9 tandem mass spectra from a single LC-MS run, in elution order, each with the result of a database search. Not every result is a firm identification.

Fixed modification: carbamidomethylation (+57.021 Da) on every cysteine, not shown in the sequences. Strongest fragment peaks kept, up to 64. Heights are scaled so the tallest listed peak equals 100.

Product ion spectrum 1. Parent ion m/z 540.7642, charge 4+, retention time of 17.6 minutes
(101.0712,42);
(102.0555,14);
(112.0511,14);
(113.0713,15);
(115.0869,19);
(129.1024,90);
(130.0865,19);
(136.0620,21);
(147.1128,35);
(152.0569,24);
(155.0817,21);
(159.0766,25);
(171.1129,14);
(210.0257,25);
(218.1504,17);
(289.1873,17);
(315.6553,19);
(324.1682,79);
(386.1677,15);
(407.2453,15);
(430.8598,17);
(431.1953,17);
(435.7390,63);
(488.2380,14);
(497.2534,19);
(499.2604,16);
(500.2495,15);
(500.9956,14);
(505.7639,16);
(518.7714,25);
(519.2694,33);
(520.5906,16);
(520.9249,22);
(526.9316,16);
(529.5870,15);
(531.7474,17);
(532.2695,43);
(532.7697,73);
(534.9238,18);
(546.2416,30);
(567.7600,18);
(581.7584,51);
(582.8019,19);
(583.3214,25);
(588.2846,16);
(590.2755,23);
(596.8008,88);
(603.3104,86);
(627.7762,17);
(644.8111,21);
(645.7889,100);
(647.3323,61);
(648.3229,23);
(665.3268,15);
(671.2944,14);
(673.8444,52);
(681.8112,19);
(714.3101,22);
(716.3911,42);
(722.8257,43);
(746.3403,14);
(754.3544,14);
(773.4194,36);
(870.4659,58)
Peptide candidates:
1) TRSS[Phospho]RHTQGAQPGLADQAAK, speculative
2) T[Phospho]RSSRHTQGAQPGLADQAAK, speculative
3) TRS[Phospho]SRHTQGAQPGLADQAAK, speculative
4) TRSSRHT[Phospho]QGAQPGLADQAAK, speculative
Interpreted peaks for the first candidate: y_1 +K (147.1128), y_2 +A (218.1504), y_3 +A (289.1873), y_5 +DQ (532.2695), y_6 +A (603.3104), y_7 +L (716.3911), y_8 +G (773.4194), y_9 +P (870.4659), y_9^2 (435.7390), b_9^2 (546.2416), b_10^2 +A (581.7584), b_11^2 +Q (645.7889), b_11^3 (430.8598), b_13^2 +PG (722.8257), y_1-18 (129.1024), y_1-17 (130.0865), b_9-98^2 (497.2534), b_10-98^2 (532.7697), b_11-98^2 (596.8008), b_13-98^2 (673.8444), b_13-17^2 (714.3101), int. PG (155.0817), int. GL (171.1129), int. ADQA (386.1677), imm Q (101.0712), b_11^3 13C (431.1953)

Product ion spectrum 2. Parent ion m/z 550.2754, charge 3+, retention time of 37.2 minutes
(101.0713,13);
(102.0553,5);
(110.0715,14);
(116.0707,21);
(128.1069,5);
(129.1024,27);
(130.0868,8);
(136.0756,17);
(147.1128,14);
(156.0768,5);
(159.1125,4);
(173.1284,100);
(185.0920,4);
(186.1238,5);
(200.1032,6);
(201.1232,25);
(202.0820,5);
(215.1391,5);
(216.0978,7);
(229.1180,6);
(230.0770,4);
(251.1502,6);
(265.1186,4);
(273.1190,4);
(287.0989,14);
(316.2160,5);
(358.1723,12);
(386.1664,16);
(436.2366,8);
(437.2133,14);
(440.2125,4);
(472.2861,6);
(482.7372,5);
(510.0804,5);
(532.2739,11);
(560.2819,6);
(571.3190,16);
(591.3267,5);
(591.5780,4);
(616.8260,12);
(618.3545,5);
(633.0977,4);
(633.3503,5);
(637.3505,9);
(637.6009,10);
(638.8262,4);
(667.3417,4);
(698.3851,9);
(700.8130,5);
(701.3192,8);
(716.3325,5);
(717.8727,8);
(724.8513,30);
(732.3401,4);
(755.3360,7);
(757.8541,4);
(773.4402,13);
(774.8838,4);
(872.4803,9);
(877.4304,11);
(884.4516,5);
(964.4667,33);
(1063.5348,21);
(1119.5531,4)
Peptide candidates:
1) TVGDNVVSGSDDRTVK, good
Calculated monoisotopic mass: 1647.8064 Da | Explained intensity: 50%
Interpreted peaks: y_1 +K (147.1128), y_5 (618.3545), y_8 +GSD (877.4304), y_9 +S (964.4667), y_9^2 (482.7372), y_10 +V (1063.5348), y_10^2 (532.2739), y_12^2 +NV (638.8262), y_14^2 +GD (724.8513), b_2 +TV (201.1232), y_1-18 (129.1024), y_1-17 (130.0868), y_14-17^2 (716.3325), b_7-18 (667.3417), a_2 (173.1284), int. DN-28 (202.0820), int. DN (230.0770), int. GDN (287.0989), int. VGDN (386.1664)

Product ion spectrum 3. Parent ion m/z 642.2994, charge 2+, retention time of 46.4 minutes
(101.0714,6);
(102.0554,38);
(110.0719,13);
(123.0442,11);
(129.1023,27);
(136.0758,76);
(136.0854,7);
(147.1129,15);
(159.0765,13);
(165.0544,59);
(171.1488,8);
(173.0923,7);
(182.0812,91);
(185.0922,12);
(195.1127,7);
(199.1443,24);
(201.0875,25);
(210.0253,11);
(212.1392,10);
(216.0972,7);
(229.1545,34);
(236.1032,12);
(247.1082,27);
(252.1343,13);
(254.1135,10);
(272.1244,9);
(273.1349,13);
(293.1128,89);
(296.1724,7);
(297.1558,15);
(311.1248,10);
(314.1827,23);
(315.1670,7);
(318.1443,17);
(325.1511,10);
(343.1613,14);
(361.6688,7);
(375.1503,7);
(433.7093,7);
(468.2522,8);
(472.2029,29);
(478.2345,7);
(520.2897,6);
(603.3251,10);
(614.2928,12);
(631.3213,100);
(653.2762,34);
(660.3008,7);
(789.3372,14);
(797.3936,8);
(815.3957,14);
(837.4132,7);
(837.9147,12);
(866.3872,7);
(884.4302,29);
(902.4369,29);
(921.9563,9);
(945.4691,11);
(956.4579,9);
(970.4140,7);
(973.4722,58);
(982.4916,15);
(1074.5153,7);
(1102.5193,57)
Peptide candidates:
1) KGQPGYPSSAEY, firm
Calculated monoisotopic mass: 1282.5830 Da | Explained intensity: 68%
Interpreted peaks: y_1 +Y (182.0812), y_2 +E (311.1248), y_6 (653.2762), y_9 +PGY (970.4140), b_3 +KGQ (314.1827), b_5 +PG (468.2522), b_6 +Y (631.3213), b_8 +PS (815.3957), b_9 +S (902.4369), b_10 +A (973.4722), b_11 +E (1102.5193), y_2-18 (293.1128), b_3-18 (296.1724), b_3-17 (297.1558), b_6-17 (614.2928), b_8-18 (797.3936), b_9-18 (884.4302), b_10-17 (956.4579), b_10-18^2 (478.2345), a_6 (603.3251), a_11 (1074.5153), int. SA (159.0765), int. AE-28 (173.0923), int. PS (185.0922), int. AE (201.0875), int. PSS-18 (254.1135), int. PSS (272.1244), int. PGY (318.1443), int. PSSA (343.1613), int. SSAE (375.1503), int. PSSAE (472.2029), imm Q (101.0714), imm E (102.0554), imm Y (136.0758)

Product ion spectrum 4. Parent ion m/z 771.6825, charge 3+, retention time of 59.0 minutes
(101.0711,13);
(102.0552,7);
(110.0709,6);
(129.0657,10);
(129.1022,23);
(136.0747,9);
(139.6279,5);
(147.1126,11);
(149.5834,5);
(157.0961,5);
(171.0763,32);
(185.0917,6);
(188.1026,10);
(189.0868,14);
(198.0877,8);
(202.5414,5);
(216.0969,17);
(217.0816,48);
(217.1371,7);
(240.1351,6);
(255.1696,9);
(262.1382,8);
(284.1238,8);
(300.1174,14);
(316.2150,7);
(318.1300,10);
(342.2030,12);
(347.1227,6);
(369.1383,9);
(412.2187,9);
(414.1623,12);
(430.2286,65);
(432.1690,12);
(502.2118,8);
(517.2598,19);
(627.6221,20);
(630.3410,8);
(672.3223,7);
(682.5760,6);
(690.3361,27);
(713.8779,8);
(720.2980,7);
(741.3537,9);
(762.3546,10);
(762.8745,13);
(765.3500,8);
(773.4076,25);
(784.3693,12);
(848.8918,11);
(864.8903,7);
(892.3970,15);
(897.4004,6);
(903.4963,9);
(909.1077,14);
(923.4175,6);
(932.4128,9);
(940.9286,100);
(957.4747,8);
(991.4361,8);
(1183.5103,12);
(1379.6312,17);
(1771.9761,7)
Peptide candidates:
1) TDTNPSESTPVSCYPCNRVK picked at isotope +1, good
Calculated monoisotopic mass: 2311.0209 Da | Explained intensity: 52%
Interpreted peaks: y_1 +K (147.1126), y_6 (773.4076), y_11 (1379.6312), y_11^2 (690.3361), y_13^2 +ST (784.3693), y_14^2 +E (848.8918), y_15^2 +S (892.3970), y_16^2 +P (940.9286), b_2 +TD (217.0816), b_3 +T (318.1300), b_4 +N (432.1690), y_1-18 (129.1022), y_16-17^2 (932.4128), b_3-18 (300.1174), b_4-18 (414.1623), a_2 (189.0868), prec-18^3 (765.3500), int. PS-28 (157.0961), int. PS (185.0917), int. TN-28 (188.1026), int. TN-18 (198.0877), int. TN (216.0969), int. PSEST (502.2118), imm E (102.0552), imm Y (136.0747)

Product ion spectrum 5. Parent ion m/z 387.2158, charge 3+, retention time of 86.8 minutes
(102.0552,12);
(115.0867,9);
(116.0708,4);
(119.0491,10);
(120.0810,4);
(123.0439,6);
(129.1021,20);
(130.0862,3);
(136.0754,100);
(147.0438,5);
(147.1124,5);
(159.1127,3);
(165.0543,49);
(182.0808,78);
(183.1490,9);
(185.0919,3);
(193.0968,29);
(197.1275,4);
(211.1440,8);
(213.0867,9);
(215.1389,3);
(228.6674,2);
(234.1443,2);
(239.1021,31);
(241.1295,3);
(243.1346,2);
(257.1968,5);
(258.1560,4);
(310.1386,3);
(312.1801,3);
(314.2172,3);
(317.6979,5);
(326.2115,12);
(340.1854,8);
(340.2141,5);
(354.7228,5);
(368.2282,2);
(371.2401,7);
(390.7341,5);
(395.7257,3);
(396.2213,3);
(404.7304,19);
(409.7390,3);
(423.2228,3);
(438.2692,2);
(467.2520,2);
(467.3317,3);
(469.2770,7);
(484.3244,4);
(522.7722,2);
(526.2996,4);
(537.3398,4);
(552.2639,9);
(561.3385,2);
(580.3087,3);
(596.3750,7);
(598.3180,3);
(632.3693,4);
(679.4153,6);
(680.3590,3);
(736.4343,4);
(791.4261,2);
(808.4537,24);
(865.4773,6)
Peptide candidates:
1) KKPDPLEIGY, firm
Calculated monoisotopic mass: 1158.6285 Da | Explained intensity: 61%
Interpreted peaks: y_1 +Y (182.0808), y_2 +G (239.1021), b_2 +KK (257.1968), b_2^2 (129.1021), b_4 +PD (469.2770), b_6 +PL (679.4153), b_6^2 (340.2141), b_7 +E (808.4537), b_7^2 (404.7304), b_7-17 (791.4261), b_7-18^2 (395.7257), b_7-17^2 (396.2213), int. PL-28 (183.1490), int. PD-28 (185.0919), int. PL (211.1440), int. PD (213.0867), int. LE-28 (215.1389), int. LE (243.1346), int. PDP (310.1386), int. PLE (340.1854), int. PDPL (423.2228), int. PDPLE (552.2639), imm E (102.0552), imm Y (136.0754)

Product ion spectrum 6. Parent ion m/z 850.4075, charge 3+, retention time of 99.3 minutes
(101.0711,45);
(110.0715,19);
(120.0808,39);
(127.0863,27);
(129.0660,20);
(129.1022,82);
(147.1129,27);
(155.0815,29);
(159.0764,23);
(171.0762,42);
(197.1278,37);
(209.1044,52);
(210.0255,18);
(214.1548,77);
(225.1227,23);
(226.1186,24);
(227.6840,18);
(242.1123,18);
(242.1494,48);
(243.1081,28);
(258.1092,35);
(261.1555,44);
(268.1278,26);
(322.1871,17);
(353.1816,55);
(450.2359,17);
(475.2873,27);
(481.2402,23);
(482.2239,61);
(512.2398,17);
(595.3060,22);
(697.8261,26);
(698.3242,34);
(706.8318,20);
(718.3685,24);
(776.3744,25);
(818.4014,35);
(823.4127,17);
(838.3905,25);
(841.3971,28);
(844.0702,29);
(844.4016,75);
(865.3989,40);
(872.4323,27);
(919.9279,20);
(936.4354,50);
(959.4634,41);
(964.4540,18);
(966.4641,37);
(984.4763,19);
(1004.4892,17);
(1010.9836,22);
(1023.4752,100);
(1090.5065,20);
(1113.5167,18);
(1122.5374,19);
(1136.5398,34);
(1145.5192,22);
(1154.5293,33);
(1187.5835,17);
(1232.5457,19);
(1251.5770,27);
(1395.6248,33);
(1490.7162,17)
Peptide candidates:
1) QLQELEDKQN[Deamidated]ADISAM[Oxidation]QDTINK, tentative
2) QLQELEDKQNADISAM[Oxidation]QDTINK picked at isotope +1, speculative
3) QLQELEDKQ[Deamidated]NADISAM[Oxidation]QDTINK, speculative
Interpreted peaks for the first candidate: y_1 +K (147.1129), y_2 +N (261.1555), y_4 +TI (475.2873), y_6 +QD (718.3685), y_7 +M[Oxidation] (865.3989), y_8 +A (936.4354), y_9 +S (1023.4752), y_9^2 (512.2398), y_10 +I (1136.5398), y_11 +D (1251.5770), y_19^2 (1090.5065), y_20^2 +Q (1154.5293), b_2 +QL (242.1494), y_1-18 (129.1022), y_11-64 (1187.5835), y_20-64^2 (1122.5374), y_20-18^2 (1145.5192), b_2-17 (225.1227), b_3-17 (353.1816), b_4-18 (481.2402), b_4-17 (482.2239), b_5-17 (595.3060), b_7-18 (838.3905), b_12-18 (1395.6248), b_12-18^2 (698.3242), a_1 (101.0711), a_2 (214.1548), prec-18^3 (844.4016), int. SA (159.0764), int. QE (258.1092)

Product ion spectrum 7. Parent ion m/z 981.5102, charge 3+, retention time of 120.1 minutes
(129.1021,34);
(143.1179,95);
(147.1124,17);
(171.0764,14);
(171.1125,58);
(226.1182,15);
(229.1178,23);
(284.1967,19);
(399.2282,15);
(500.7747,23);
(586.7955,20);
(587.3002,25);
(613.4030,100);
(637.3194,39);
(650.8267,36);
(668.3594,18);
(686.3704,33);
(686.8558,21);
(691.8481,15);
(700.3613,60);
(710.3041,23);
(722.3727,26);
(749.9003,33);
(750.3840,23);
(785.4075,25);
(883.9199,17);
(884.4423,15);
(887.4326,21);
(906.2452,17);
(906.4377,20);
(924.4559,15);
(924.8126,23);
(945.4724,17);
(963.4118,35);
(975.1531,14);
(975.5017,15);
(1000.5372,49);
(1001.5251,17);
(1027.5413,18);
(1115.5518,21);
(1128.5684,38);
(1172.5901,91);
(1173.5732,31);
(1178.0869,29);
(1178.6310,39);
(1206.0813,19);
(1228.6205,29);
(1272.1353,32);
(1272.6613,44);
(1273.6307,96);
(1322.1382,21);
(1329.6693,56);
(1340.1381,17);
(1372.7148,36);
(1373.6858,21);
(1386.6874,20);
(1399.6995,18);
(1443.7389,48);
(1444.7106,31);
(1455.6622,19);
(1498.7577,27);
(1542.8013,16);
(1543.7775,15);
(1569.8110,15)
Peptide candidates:
1) GIIDSTVSDQRQVVAVTGDGTNDGPALKK picked at isotope +1, firm
Calculated monoisotopic mass: 2940.5152 Da | Explained intensity: 70%
Interpreted peaks: y_1 +K (147.1124), y_6 (613.4030), y_10 (1000.5372), y_10^2 (500.7747), y_11 +D (1115.5518), y_13 +TG (1273.6307), y_13^2 (637.3194), y_14 +V (1372.7148), y_14^2 (686.8558), y_15 +A (1443.7389), y_15^2 (722.3727), y_16 +V (1542.8013), y_20^2 (1027.5413), y_22^2 +SD (1128.5684), y_24^2 +TV (1228.6205), y_25^2 +S (1272.1353), y_26^2 +D (1329.6693), b_2 +GI (171.1125), b_3 +I (284.1967), b_4 +D (399.2282), b_6 +ST (587.3002), b_7 +V (686.3704), b_11 (1172.5901), b_11^2 (586.7955), b_12^2 +Q (650.8267), b_13 +V (1399.6995), b_13^2 (700.3613), b_14 +V (1498.7577), b_14^2 (749.9003), b_15 +A (1569.8110), b_15^2 (785.4075), y_1-18 (129.1021), b_7-18 (668.3594), b_13-17^2 (691.8481), a_2 (143.1179), prec-17^3 (975.5017), int. GPA (226.1182), int. ID (229.1178)

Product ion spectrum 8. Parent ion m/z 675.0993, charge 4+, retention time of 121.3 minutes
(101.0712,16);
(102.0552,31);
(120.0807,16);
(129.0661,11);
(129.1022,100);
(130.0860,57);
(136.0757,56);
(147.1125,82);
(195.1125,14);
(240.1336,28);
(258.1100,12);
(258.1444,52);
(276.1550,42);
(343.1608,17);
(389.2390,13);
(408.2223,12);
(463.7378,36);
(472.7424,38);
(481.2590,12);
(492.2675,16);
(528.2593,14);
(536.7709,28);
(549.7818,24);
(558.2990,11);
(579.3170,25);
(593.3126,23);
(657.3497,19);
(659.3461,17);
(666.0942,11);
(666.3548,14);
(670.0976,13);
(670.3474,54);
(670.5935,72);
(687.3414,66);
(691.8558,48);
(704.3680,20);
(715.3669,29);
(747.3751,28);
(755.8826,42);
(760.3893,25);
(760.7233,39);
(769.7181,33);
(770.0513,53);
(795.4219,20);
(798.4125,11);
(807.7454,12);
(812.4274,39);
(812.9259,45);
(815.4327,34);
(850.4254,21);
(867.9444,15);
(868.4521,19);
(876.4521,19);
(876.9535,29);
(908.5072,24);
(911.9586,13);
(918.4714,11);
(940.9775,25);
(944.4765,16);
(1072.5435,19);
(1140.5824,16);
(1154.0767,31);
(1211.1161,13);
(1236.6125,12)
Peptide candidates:
1) GVIDLAEVEAVAPGTPTMGAPKTVDEK picked at isotope +2, tentative
2) FREPQIVEFVFLLSEQWCLEK, speculative
Interpreted peaks for the first candidate: y_1 +K (147.1125), y_2 +E (276.1550), y_1-17 (130.0860), y_2-18 (258.1444), y_15-18^2 (755.8826), y_18-18^2 (876.4521), y_18-17^2 (876.9535), y_19-18^2 (940.9775), a_2 (129.1022), prec-18^4 (670.0976), prec-17^4 (670.3474), imm E (102.0552), prec-17^4 13C (670.5935)

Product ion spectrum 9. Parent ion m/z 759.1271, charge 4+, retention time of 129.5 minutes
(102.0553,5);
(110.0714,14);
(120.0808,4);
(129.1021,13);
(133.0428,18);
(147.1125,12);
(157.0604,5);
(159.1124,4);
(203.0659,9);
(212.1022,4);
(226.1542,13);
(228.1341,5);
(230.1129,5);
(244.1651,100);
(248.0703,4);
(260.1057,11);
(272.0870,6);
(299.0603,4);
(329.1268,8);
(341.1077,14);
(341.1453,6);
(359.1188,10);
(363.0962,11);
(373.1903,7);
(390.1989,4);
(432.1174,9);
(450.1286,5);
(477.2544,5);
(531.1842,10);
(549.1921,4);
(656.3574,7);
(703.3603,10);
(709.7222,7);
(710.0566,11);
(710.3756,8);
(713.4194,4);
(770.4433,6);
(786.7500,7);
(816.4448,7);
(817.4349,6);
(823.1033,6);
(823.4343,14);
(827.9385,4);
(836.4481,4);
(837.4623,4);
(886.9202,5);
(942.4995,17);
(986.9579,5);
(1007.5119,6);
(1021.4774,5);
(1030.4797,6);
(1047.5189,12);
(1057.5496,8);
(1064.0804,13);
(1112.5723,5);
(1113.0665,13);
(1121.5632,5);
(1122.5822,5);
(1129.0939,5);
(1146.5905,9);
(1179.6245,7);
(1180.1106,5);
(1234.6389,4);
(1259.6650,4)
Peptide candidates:
1) SDCSVQTEPDQLPRVSPAIHITAATDPK, good
Calculated monoisotopic mass: 3032.4873 Da | Explained intensity: 51%
Interpreted peaks: y_1 +K (147.1125), y_2 +P (244.1651), y_7 (703.3603), y_8 +I (816.4448), y_9^2 +H (477.2544), y_16^2 (837.4623), y_20^2 (1064.0804), y_20^3 (709.7222), b_2 +SD (203.0659), b_3 +C (363.0962), b_4 +S (450.1286), b_5 +V (549.1921), y_1-18 (129.1021), y_2-18 (226.1542), y_23-17^2 (1234.6389), b_4-18 (432.1174), b_5-18 (531.1842), int. PDQ (341.1453), imm E (102.0553), imm H (110.0714), imm C(cam) (133.0428), y_20^3 13C (710.0566)

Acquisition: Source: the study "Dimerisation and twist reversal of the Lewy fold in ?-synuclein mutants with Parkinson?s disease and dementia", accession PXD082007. The origin of the sample is Homo sapiens. Protease for the digest: trypsin. Note that fragmentation was by HCD.